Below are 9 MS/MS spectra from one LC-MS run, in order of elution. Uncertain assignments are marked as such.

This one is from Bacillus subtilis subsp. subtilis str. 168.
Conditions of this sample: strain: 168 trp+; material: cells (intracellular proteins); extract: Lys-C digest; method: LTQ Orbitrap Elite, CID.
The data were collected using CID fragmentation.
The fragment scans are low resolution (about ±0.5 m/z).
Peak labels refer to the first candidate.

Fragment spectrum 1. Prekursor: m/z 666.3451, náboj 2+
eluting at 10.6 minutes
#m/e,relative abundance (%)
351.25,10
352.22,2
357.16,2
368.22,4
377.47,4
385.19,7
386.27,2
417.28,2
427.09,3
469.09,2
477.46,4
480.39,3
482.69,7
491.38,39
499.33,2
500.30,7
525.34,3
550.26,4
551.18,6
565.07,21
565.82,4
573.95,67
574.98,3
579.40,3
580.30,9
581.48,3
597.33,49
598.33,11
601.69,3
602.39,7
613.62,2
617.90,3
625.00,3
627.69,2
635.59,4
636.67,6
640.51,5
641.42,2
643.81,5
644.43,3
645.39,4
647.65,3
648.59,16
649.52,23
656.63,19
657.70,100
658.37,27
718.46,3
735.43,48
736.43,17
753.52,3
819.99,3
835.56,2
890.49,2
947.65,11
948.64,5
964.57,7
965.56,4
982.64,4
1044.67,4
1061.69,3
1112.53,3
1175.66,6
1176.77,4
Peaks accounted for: none made
Best candidate: no peptide assigned

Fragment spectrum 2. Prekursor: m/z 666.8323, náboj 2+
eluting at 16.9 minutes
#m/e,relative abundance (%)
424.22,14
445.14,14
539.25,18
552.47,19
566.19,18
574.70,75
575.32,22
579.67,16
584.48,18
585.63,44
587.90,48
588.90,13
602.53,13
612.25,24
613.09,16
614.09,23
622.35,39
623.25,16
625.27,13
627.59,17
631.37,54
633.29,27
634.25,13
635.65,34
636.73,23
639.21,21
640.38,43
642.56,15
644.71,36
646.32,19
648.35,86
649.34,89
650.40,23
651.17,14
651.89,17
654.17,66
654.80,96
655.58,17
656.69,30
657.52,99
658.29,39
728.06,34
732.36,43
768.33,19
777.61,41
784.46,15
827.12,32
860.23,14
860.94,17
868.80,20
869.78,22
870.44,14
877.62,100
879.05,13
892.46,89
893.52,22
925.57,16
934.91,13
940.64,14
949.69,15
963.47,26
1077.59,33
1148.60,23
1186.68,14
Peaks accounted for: 631.37 is y6 | 732.36 is y7 | 892.46 is y8 | 963.47 is y9 | 1077.59 is y10 | 539.25 is y10²⁺ | 1148.60 is y11 | 1186.68 is b12 | 424.22 is b5-NH3 | 870.44 is b9-H2O | 657.52 is p-H2O²⁺ | 893.52 is y8 M+1
Best candidate: AIANAC[+57.0215]TGEQGLK
Posterior probability: 99%

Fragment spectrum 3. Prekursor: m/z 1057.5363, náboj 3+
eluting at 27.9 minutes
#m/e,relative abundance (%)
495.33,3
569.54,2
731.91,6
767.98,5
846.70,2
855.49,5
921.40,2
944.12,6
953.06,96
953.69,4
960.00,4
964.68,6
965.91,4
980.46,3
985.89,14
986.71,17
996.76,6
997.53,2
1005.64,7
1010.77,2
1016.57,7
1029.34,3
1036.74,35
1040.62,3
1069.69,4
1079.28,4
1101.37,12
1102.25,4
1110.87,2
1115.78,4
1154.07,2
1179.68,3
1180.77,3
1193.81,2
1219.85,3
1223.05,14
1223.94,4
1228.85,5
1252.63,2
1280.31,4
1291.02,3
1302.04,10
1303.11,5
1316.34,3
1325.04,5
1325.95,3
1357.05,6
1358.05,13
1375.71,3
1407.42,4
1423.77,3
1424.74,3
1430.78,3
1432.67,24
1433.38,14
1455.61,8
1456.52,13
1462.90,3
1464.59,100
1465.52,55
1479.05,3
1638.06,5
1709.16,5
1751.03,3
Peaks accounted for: 1016.57 is y9 | 1115.78 is y10 | 1252.63 is y11 | 1462.90 is y13 | 731.91 is y13²⁺ | 953.06 is y17²⁺ | 996.76 is y18²⁺ | 1223.05 is y23²⁺ | 985.89 is y28³⁺ | 1179.68 is b12 | 960.00 is b19²⁺ | 1302.04 is b25²⁺ | 1464.59 is b28²⁺ | 1101.37 is y21-H2O²⁺ or y21-NH3²⁺
Best candidate: SKPTQANPQGGISNQEAPIHVSNVM[+15.9949]PLDPK
Posterior probability: 90%

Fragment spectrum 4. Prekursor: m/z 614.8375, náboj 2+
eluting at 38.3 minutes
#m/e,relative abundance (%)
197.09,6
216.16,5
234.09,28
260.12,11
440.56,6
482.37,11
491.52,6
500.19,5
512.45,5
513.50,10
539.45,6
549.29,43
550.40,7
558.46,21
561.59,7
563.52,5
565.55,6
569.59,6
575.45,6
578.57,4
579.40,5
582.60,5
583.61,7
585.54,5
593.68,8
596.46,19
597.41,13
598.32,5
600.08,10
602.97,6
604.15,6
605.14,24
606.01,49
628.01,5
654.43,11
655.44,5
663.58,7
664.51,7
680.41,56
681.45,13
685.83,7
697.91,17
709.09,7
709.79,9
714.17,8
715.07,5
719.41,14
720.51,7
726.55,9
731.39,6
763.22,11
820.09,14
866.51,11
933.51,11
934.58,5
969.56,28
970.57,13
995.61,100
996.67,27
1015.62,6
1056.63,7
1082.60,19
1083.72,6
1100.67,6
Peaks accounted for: 234.09 is y2 | 549.29 is y4 | 933.51 is y7 | 197.09 is b2 | 680.41 is b6 | 866.51 is b7 | 995.61 is b8 | 1082.60 is b9 | 216.16 is y2-H2O | 1015.62 is y8-NH3 | 606.01 is p-H2O²⁺ | 550.40 is y4 M+1 | 681.45 is b6 M+1 | 934.58 is y7 M+1 | 996.67 is b8 M+1 | 1083.72 is b9 M+1
Best candidate: [+26.0157]-IGVIRDWESK
Posterior probability: 60%

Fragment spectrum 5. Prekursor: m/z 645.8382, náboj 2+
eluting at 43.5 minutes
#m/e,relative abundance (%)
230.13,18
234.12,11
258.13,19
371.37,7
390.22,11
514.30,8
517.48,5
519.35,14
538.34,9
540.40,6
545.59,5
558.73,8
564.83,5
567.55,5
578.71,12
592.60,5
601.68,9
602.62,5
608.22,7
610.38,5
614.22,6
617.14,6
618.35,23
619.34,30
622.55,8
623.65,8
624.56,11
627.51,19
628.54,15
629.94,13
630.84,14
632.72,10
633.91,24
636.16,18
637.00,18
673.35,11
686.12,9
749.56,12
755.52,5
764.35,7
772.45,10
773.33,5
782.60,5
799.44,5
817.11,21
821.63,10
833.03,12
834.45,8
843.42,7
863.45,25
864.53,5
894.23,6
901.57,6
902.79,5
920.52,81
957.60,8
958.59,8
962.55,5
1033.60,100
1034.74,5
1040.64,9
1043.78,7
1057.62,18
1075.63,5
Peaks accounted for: 234.12 is y2 | 390.22 is y4 | 519.35 is y5 | 618.35 is y6 | 863.45 is y8 | 920.52 is y9 | 1033.60 is y10 | 517.48 is y10²⁺ | 258.13 is b2 | 371.37 is b3 | 673.35 is b6 | 772.45 is b7 | 901.57 is b8 | 958.59 is b9 | 1057.62 is b10 | 755.52 is b7-NH3 | 230.13 is a2 | 514.30 is a5 | 773.33 is b7 M+1 | 864.53 is y8 M+1 | 1034.74 is y10 M+1
Best candidate: [+57.0215]-SLLGNMVEGVSK
Posterior probability: 50%

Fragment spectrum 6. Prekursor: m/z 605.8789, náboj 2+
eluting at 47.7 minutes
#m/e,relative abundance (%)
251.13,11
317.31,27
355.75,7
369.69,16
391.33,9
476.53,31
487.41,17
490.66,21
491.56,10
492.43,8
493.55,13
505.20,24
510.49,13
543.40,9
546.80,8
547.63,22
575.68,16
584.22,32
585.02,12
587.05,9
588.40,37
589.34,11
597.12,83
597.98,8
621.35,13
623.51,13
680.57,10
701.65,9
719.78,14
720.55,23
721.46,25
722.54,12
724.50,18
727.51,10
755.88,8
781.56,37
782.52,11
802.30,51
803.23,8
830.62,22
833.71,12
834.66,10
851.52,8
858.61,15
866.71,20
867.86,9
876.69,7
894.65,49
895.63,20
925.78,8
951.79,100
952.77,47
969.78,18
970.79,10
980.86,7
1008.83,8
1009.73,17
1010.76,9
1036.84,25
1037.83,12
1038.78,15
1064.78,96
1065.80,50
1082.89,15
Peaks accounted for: 317.31 is y3 | 487.41 is y5 | 588.40 is y6 | 701.65 is y7 | 830.62 is y8 | 543.40 is y10²⁺ | 510.49 is b4 | 623.51 is b5 | 724.50 is b6 | 781.56 is b7 | 894.65 is b8 | 951.79 is b9 | 476.53 is b9²⁺ | 1064.78 is b10 | 876.69 is b8-H2O | 597.12 is p-H2O²⁺ | 589.34 is y6 M+1 | 782.52 is b7 M+1 | 895.63 is b8 M+1 | 952.77 is b9 M+1 | 1065.80 is b10 M+1
Best candidate: [+26.0157]-VVREITGLGLK
Posterior probability: 85%

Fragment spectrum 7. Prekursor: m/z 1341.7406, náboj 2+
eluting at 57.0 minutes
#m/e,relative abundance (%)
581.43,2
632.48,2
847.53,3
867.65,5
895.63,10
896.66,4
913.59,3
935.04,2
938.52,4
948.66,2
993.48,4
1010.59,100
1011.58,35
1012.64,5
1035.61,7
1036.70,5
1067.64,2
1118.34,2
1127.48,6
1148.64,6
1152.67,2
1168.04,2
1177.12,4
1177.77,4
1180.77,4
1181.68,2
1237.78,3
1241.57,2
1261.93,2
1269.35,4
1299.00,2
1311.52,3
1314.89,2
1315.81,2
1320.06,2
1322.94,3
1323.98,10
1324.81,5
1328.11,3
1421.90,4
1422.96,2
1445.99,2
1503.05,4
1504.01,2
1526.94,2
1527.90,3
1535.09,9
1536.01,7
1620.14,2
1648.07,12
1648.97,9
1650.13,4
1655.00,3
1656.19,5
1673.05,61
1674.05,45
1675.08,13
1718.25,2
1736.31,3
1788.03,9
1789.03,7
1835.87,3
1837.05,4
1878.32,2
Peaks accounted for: 632.48 is y6 | 847.53 is y8 | 948.66 is y9 | 1035.61 is y10 | 1148.64 is y11 | 1261.93 is y12 | 1445.99 is y14 | 1503.05 is y15 | 1673.05 is y17 | 1788.03 is y18 | 895.63 is b8 | 1010.59 is b9 | 1067.64 is b10 | 1180.77 is b11 | 1237.78 is b12 | 1421.90 is b14 | 1535.09 is b15 | 1648.07 is b16 | 1314.89 is y13-H2O | 1315.81 is y13-NH3 | 1655.00 is y17-H2O | 867.65 is a8 | 1152.67 is a11 | 1620.14 is a16 | 896.66 is b8 M+1 | 1011.58 is b9 M+1 | 1036.70 is y10 M+1 | 1181.68 is b11 M+1 | 1422.96 is b14 M+1 | 1504.01 is y15 M+1 | 1536.01 is b15 M+1 | 1648.97 is b16 M+1 | 1674.05 is y17 M+1 | 1789.03 is y18 M+1
Best candidate: SNEVPRVLN[+0.9840]GLGIAIISTSQGVLTDK
Posterior probability: 99%

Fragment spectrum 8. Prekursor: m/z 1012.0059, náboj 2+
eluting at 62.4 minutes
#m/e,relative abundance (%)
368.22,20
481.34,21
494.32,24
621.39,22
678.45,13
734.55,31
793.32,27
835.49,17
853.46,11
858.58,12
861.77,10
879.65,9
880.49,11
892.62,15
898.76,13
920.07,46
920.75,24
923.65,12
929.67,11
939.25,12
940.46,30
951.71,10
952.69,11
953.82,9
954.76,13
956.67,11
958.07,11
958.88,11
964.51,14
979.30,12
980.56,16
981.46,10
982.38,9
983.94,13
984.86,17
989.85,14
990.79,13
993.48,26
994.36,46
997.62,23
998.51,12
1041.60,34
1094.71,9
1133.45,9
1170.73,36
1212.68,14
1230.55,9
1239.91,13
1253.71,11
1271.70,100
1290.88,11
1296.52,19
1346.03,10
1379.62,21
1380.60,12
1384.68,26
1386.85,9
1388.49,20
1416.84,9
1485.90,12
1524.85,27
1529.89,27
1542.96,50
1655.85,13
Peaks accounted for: 494.32 is y4 | 678.45 is y6 | 793.32 is y7 | 940.46 is y8 | 1041.60 is y9 | 1170.73 is y10 | 1271.70 is y11 | 1384.68 is y12 | 1485.90 is y13 | 1542.96 is y14 | 1655.85 is y15 | 892.62 is y16²⁺ | 368.22 is b3 | 481.34 is b4 | 853.46 is b8 | 1230.55 is b11 | 1416.84 is b13 | 1529.89 is b14 | 1253.71 is y11-H2O | 1524.85 is y14-H2O | 621.39 is b6-H2O | 734.55 is b7-H2O | 835.49 is b8-H2O | 964.51 is b9-H2O | 1212.68 is b11-H2O
Best candidate: [+26.0157]-VNQIGTLTETFDAIEM[+15.9949]AK
Posterior probability: 75%

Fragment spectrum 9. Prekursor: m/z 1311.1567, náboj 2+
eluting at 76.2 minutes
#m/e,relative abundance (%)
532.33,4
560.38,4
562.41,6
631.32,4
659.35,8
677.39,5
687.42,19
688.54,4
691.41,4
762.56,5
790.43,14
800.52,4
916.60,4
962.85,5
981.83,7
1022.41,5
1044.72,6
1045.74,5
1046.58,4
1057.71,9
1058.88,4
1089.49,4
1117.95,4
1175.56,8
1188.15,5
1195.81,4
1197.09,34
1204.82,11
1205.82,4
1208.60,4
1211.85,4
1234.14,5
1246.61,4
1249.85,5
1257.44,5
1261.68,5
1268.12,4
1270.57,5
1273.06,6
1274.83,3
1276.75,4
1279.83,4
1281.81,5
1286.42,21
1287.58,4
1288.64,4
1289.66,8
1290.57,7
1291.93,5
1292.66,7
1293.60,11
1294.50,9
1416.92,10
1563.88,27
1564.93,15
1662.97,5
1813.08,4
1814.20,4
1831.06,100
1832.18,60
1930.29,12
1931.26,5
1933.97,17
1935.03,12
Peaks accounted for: 687.42 is y7 | 800.52 is y8 | 1044.72 is y10 | 1175.56 is y11 | 1416.92 is y13 | 1563.88 is y14 | 1662.97 is y15 | 1831.06 is y17 | 1930.29 is y18 | 1197.09 is y22²⁺ | 560.38 is b5 | 691.41 is b6 | 790.43 is b7 | 1057.71 is b10 | 1204.82 is b11 | 1933.97 is b17 | 1813.08 is y17-H2O | 532.33 is a5 | 762.56 is a7 | 688.54 is y7 M+1 | 1058.88 is b10 M+1 | 1205.82 is b11 M+1 | 1564.93 is y14 M+1 | 1814.20 is y17-H2O M+1 | 1832.18 is y17 M+1 | 1931.26 is y18 M+1 | 1935.03 is b17 M+1
Best candidate: DLPAYMVPAVFIQMDELPLTGN[+0.9840]GK isolated at M+1
Posterior probability: 85%